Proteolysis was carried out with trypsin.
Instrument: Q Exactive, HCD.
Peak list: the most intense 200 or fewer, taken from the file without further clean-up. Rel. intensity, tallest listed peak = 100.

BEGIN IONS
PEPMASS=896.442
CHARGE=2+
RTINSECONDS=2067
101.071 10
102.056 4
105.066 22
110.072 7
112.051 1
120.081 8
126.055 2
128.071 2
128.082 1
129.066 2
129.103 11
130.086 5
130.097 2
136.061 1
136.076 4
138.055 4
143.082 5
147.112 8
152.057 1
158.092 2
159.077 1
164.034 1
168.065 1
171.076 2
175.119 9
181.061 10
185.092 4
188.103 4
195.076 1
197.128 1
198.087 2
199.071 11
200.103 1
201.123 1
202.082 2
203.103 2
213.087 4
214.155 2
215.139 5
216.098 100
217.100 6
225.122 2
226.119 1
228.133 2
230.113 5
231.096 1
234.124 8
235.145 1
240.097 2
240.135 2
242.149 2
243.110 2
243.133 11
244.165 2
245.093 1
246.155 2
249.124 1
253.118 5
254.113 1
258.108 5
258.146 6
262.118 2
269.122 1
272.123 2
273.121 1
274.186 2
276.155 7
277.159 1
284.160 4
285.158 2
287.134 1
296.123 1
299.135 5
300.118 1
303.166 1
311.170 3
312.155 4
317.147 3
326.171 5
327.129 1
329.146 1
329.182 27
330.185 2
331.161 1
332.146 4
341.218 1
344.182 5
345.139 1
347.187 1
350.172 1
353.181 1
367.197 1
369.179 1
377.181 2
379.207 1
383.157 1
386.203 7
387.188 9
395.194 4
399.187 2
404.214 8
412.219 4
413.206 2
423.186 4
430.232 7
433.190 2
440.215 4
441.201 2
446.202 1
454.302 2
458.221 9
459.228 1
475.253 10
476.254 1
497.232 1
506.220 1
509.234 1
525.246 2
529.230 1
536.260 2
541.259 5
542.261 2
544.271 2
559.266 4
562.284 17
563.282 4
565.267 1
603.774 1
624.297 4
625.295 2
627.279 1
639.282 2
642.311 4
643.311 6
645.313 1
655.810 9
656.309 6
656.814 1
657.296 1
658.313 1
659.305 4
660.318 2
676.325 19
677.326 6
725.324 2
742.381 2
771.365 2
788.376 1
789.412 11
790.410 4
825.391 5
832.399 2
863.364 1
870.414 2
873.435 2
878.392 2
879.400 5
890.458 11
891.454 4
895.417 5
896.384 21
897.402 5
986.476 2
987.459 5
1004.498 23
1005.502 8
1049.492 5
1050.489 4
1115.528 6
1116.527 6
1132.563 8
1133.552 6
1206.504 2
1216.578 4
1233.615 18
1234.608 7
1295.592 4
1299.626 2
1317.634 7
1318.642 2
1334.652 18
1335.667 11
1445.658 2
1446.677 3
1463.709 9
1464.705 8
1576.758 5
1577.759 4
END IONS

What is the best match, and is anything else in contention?
SQLETTQNTLNSAQEK
Chance of being right: 99%

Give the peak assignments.
216.098	b2+
329.182	b3+
1004.498	y9+
676.325	y6+
1334.652	y12+
1233.615	y11+
562.284	y5+
789.412	y7+
199.071	b2-NH3+
890.458	y8+
243.133	internal-LE
1335.667	y12+ iso1
129.103	y1-H2O+
101.071	immonium Q
475.253	y4+
387.188	y3-NH3+
458.221	b4+
1463.709	y13+
404.214	y3+
147.112	y1+
1132.563	y10+
1464.705	y13+ iso1
1005.502	y9+ iso1
1234.608	y11+ iso1
430.232	a4+
1317.634	b12+
276.155	y2+
386.203	y3-H2O+
1115.528	y10-NH3+
677.326	y6+ iso1
217.100	b2+ iso1
1116.527	y10-NH3+ iso1
258.146	y2-H2O+
130.086	y1-NH3+
258.108	internal-QE
987.459	y9-NH3+
230.113	internal-TQ
541.259	b5-H2O+
1576.758	y14+
326.171	internal-LET-H2O
344.182	internal-LET
215.139	internal-TL
563.282	y5+ iso1
213.087	internal-ET-H2O
659.305	y6-NH3+
332.146	internal-ETT
1216.578	y11-NH3+
891.454	y8+ iso1
559.266	b5+
312.155	b3-NH3+
440.215	b4-H2O+
185.092	internal-TT-H2O
790.410	y7+ iso1
642.311	b6-H2O+
102.056	immonium E
1577.759	y14+ iso1
188.103	a2+
311.170	b3-H2O+
1446.677	y13-NH3+
542.261	b5-H2O+ iso1
1318.642	b12+ iso1
771.365	b7-NH3+
198.087	b2-H2O+
242.149	internal-QL
243.110	internal-QN
202.082	internal-NS
240.097	internal-QE-H2O
660.318	b6+
986.476	y9-H2O+
228.133	internal-LN
873.435	y8-NH3+
330.185	b3+ iso1
441.201	b4-NH3+
225.122	internal-LE-H2O
203.103	internal-TT
544.271	y5-H2O+
1299.626	b12-H2O+
214.155	internal-QL-CO
658.313	y6-H2O+
329.146	internal-AQE
788.376	b7+
231.096	internal-ET
287.134	internal-SAQ
476.254	y4+ iso1
459.228	b4+ iso1
197.128	internal-TL-H2O
273.121	internal-NSA
200.103	internal-AQ
277.159	y2+ iso1
331.161	internal-TTQ
269.122	internal-SAQ-H2O
159.077	internal-SA

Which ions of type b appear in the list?
b2, b3, b4, b5, b6, b7 and b12.

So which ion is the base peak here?
That peak, m/z 216.098, is b2+: the first 2 residues (SQ), charge 1+.

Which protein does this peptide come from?
Klaroid protein (koi, A0A0B4KEE4), residues 119 to 134.